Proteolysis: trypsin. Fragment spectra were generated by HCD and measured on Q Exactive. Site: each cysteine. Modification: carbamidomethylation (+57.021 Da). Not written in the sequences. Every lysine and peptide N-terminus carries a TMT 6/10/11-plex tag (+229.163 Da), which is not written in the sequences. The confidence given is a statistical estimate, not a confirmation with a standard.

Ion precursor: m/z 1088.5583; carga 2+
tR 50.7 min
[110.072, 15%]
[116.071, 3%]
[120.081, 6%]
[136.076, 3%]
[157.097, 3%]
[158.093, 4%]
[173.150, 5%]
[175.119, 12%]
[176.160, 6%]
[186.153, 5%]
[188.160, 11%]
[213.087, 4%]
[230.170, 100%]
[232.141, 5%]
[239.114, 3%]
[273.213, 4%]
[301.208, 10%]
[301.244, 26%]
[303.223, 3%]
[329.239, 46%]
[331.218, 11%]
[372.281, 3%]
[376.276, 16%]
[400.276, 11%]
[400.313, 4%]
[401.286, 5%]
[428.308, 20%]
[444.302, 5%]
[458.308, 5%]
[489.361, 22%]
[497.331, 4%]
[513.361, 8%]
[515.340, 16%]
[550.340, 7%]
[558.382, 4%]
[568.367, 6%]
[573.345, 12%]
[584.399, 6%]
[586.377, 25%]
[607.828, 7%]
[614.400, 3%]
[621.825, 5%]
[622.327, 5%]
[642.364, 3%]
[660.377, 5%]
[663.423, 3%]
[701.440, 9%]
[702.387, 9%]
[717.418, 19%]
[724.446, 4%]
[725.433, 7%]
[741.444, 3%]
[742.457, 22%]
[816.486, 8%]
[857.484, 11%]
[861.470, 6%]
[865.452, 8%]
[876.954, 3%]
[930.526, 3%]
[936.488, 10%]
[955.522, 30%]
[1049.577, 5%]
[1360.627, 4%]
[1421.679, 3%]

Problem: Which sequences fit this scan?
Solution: VVSAMVNCNDDQGVLLGR (0.99)

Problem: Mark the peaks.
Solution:
230.170: whole tag
329.239: b1
301.244: a1
586.377: b4
742.457: y7
428.308: b2
717.418: b5
515.340: b3
175.119: y1
857.484: y8
816.486: b6
725.433: y7-NH3
568.367: b4-H2O
458.308: y4
232.141: y2
497.331: b3-H2O
400.313: a2
558.382: a4
158.093: y1-NH3
1360.627: y12
614.400: y6
930.526: b7

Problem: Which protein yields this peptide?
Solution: Protein-glutamine gamma-glutamyltransferase 2 (Tgm2, P21981), residues 223 to 240.

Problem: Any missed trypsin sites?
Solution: No site was missed.